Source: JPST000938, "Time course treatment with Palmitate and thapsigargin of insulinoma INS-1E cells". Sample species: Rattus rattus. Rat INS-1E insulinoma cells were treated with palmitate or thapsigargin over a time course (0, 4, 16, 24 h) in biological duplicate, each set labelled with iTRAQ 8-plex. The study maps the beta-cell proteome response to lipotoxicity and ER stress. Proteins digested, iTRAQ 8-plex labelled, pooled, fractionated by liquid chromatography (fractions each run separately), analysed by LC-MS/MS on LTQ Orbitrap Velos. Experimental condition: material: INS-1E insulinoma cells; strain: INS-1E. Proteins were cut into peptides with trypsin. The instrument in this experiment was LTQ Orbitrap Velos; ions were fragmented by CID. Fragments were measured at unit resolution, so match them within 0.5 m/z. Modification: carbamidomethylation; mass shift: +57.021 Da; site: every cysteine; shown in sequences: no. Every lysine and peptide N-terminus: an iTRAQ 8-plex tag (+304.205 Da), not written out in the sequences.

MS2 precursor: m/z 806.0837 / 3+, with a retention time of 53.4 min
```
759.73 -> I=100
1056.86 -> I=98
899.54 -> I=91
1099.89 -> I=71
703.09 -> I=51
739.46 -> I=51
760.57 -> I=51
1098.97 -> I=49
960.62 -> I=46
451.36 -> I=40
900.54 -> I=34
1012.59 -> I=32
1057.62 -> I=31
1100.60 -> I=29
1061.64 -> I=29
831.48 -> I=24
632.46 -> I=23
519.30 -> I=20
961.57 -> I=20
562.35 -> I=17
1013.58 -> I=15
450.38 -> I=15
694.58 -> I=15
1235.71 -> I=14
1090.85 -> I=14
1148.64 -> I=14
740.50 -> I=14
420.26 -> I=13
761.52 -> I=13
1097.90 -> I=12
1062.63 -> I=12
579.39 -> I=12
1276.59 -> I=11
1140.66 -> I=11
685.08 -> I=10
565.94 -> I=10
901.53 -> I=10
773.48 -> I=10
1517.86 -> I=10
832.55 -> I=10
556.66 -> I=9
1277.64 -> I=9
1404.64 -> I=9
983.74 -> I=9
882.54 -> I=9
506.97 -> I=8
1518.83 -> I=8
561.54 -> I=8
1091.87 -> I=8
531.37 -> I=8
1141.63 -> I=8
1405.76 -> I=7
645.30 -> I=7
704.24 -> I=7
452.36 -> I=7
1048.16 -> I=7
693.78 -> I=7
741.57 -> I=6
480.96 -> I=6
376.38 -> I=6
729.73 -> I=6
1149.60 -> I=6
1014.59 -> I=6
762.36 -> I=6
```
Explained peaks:
759.73	b11(2+)
899.54	y4
703.09	b10(2+)
739.46	y3
960.62	b6
451.36	y1
900.54	y4 isotope
1012.59	y5
1061.64	b7
831.48	b5
632.46	b3
519.30	b2
961.57	b6 isotope
1013.58	y5 isotope
450.38	y4(2+)
1148.64	b8
740.50	y3 isotope
420.26	b1
1062.63	b7 isotope
579.39	y2
1276.59	b9
1140.66	y6
565.94	b8-18(2+)
1517.86	b11
832.55	b5 isotope
1277.64	b9 isotope
1404.64	b10
983.74	b14(2+)
882.54	y4-17
506.97	y5(2+)
1518.83	b11 isotope
531.37	b7(2+)
1141.63	y6 isotope
1405.76	b10 isotope
452.36	y1 isotope
693.78	b10-18(2+)
480.96	b6(2+)
1149.60	b8 isotope
Hits: {"DVLQAETSQQLCCQK": 0.99}
Elemental formula: C86[13C]14H170N28[15N]2O34S2; Monoisotopic mass: 2415.2348 Da; Precursor mass error: -2.3 ppm; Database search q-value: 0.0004; Source protein: Sorting nexin (Snx6, F7FPM8); Protein positions: 344-358; Measured neutral mass: 2415.229 Da; Residues whose order the peaks leave open: Q4-A5